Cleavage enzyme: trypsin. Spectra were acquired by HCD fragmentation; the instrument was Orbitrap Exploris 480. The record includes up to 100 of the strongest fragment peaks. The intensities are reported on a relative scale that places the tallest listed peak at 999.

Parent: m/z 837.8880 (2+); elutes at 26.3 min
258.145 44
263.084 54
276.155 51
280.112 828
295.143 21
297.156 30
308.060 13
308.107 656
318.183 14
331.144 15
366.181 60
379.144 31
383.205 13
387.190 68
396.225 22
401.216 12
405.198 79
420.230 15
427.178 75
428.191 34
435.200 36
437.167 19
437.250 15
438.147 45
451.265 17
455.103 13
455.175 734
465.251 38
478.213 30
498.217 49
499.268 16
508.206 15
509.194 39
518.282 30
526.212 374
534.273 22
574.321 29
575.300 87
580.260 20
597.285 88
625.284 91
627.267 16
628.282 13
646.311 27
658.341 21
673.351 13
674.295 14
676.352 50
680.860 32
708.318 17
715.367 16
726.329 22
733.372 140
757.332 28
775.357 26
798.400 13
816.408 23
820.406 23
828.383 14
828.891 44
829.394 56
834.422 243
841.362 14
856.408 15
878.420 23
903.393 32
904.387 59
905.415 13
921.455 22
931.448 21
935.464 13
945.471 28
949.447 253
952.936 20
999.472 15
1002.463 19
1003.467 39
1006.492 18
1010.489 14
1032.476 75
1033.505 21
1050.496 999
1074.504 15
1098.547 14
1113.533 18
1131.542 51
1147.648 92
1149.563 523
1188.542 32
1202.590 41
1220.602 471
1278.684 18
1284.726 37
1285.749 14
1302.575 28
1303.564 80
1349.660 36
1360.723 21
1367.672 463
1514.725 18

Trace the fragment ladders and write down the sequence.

Precursor m/z 837.8880 at 2+ works out to 1673.761 Da neutral mass.

The y-ion series, read from the C-terminus, with a start of 19.018 (water plus a proton):
y2 276.155: +257.137 = possibly E + K, or R + T (order not shown)
y3 405.198: +129.043 = E
y4 518.282: +113.084 = L/I
y5 575.300: +57.018 = G
y6 676.352: +101.052 = T
y7 733.372: +57.020 = G
y8 834.422: +101.050 = T
y9 949.447: +115.025 = D
y10 1050.496: +101.049 = T
y11 1149.563: +99.067 = V
y12 1220.602: +71.039 = A
y13 1367.672: +147.070 = F
y14 1514.725: +147.053 = F
Final y -> MH+: 160.04 = C(+57.02)

b series, N-terminal residue first, counted from a proton (1.007):
b2 308.107: +307.100 = possibly C(+57.02) + F (order not shown)
b3 455.175: +147.068 = F
b4 526.212: +71.037 = A
b5 625.284: +99.072 = V
b6 726.329: +101.045 = T
b7 841.362: +115.033 = D

The steps fix C(cam)FFAVTDTGTGLE<257.137>, where a mass stands for residues that they leave open. Any L could be I.

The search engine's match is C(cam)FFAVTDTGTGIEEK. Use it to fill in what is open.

257.137: EK, 257.138 by calculation
The peptide's calculated mass is 1673.761 Da.

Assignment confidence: 99%
Peak assignments:
y2+ 276.155
y3+ 405.198
y4+ 518.282
y5+ 575.300
y6+ 676.352
y7+ 733.372
y8+ 834.422
y9+ 949.447
y10+ 1050.496
y11+ 1149.563
y12+ 1220.602
y13+ 1367.672
y14+ 1514.725
b2+ 308.107
b3+ 455.175
b4+ 526.212
b5+ 625.284
b6+ 726.329
b7+ 841.362
y2-H2O+ 258.145
y3-H2O+ 387.190
y6-H2O+ 658.341
y7-H2O+ 715.367
y8-H2O+ 816.408
y10-H2O+ 1032.476
y12-H2O+ 1202.590
y13-H2O+ 1349.660
b3-H2O+ 437.167
b4-H2O+ 508.206
b6-H2O+ 708.318
a2+ 280.112
a3+ 427.178
a4+ 498.217
a5+ 597.285
precursor-H2O++ 828.891
internal FF 295.143
internal FAV 318.183
internal FFA 366.181
internal FFAV 465.251
precursor-H2O++ M+1 829.394